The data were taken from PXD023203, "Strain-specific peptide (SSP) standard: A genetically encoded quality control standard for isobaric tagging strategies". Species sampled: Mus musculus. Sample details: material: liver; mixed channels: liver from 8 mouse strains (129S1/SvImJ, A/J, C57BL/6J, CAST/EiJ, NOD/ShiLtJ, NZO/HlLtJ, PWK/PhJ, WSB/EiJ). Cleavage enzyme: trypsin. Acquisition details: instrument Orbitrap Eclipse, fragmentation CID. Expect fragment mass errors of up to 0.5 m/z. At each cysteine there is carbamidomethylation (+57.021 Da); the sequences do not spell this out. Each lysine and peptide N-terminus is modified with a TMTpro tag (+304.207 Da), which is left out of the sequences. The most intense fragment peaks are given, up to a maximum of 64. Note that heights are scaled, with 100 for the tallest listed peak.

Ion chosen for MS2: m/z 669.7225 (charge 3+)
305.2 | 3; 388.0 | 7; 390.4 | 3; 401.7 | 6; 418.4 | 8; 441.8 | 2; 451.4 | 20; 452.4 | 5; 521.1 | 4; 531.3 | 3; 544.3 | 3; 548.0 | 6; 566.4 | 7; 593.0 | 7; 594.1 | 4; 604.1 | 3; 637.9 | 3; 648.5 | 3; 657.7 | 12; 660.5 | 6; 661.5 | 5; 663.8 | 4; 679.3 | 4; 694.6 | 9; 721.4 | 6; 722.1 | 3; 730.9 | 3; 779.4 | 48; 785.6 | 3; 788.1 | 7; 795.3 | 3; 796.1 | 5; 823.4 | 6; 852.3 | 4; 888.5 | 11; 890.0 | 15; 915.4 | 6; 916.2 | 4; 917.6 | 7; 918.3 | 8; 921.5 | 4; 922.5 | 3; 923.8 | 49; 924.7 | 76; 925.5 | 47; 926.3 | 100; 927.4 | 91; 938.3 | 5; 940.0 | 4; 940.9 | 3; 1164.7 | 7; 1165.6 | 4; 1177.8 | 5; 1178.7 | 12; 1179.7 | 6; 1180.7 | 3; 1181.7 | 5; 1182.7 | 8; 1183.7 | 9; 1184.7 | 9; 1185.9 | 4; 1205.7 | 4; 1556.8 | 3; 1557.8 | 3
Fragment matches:
* 451.4 = y1 +K
* 566.4 = y2 +D
* 694.6 = y3 +Q
* 823.4 = y4 +E
* 1205.7 = y7 +PWV
* 418.4 = b1 +I
* 1184.7 = b7
* 593.0 = b7 2+
* 657.7 = b8 2+ +E
* 721.4 = b9 2+ +Q
* 1556.8 = b10 +D
* 779.4 = b10 2+
* 785.6 = b4-NH3
* 390.4 = a1
* 452.4 = y1 13C
* 1185.9 = b7 13C
* 1557.8 = b10 13C
Rank 1: IVREPWVEQDK
Probability correct: 99%
Lower-ranked matches: n/a
Formula: C79[13C]14H149N19[15N]4O25
Theoretical neutral mass: 2006.1446 Da
Matched intensity: 21%
Protein's organism: Mus musculus
Order not fixed by the main ion series: V2-E4, P5-V7